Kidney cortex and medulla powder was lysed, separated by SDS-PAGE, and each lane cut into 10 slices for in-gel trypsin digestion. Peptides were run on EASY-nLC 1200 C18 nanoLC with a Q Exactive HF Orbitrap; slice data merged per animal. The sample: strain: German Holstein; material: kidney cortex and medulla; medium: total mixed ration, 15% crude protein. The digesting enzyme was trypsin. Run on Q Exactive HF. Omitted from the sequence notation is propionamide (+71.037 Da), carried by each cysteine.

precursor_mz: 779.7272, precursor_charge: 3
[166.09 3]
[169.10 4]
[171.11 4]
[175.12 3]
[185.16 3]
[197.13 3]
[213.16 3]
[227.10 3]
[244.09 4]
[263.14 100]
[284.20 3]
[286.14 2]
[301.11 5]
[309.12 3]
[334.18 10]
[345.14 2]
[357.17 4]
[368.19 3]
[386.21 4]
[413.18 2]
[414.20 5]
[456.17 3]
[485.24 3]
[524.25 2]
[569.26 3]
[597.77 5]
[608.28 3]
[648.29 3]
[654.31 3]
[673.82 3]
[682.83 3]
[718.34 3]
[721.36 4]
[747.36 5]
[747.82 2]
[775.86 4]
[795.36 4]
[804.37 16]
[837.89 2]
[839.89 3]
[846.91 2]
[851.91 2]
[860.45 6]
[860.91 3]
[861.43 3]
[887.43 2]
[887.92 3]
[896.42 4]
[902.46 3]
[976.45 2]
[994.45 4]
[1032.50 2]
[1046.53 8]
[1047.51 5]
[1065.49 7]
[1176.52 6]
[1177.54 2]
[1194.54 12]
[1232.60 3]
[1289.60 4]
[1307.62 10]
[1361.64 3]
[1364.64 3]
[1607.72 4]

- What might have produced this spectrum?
  * ESQELAQHAAEIGADGIAVIAPF | 0.99

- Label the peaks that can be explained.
  166.09 -> y1, 263.14 -> y2, 334.18 -> y3, 345.14 -> b3, 994.45 -> b9, 1065.49 -> b10, 1194.54 -> b11, 597.77 -> b11++, 1307.62 -> b12, 654.31 -> b12++, 1364.64 -> b13, 682.83 -> b13++, 718.34 -> b14++, 775.86 -> b15++, 1607.72 -> b16, 804.37 -> b16++, 860.91 -> b17++, 896.42 -> b18++, 456.17 -> b4-H2O, 569.26 -> b5-H2O, 976.45 -> b9-H2O, 524.25 -> b10-H2O++, 1176.52 -> b11-H2O, 1289.60 -> b12-H2O, 673.82 -> b13-H2O++, 795.36 -> b16-H2O++, 851.91 -> b17-H2O++, 887.43 -> b18-H2O++, 887.92 -> b18-NH3++, 169.10 -> internal AP, 171.11 -> internal IG, 185.16 -> internal VI-CO, 213.16 -> internal VI, 244.09 -> internal GAD, 284.20 -> internal IAV, 286.14 -> internal DGI, 301.11 -> internal GADG, 357.17 -> internal IGAD

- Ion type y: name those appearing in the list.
  y1, y2 and y3.

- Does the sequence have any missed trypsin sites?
  Zero missed sites.

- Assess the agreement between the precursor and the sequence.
  Computed m/z 779.7289, giving -2.2 ppm error.